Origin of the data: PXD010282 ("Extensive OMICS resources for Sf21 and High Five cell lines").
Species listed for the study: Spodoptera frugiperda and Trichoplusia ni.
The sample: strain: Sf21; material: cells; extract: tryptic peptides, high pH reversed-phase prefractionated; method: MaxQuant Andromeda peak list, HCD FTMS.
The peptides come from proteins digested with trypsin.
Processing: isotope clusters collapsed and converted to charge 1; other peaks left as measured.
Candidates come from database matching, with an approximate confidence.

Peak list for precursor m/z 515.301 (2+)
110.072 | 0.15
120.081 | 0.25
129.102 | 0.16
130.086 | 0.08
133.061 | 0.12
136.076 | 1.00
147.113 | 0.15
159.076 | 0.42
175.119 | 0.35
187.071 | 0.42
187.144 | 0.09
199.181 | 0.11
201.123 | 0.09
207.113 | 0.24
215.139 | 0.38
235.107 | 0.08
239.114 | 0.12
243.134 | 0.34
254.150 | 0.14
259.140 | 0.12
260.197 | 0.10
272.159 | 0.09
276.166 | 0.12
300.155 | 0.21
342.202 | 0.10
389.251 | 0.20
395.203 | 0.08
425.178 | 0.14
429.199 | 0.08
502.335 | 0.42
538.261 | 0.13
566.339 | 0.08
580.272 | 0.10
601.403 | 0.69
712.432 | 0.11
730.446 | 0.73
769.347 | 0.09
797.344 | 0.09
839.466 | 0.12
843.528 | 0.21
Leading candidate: DALEVLITR
Reliability: near certain
Modifications: none
Elemental formula: C45H80N12O15
Matched intensity: 58%
Bonds covered: 7 of 8
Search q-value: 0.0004
Neutral mass: 1028.587 Da
Order not fixed by the main ion series: D1-A2
Identified fragments:
y1 175.119
y2 276.166
y3 389.251
y4 502.335
y5 601.403
y6 730.446
y7 843.528
b2 187.071
b3 300.155
b4 429.199
y2-NH3 259.140
y6-H2O 712.432
a2 159.076
a3 272.159
internal IT-CO 187.144
internal IT 215.139
internal LE 243.134
internal LEV 342.202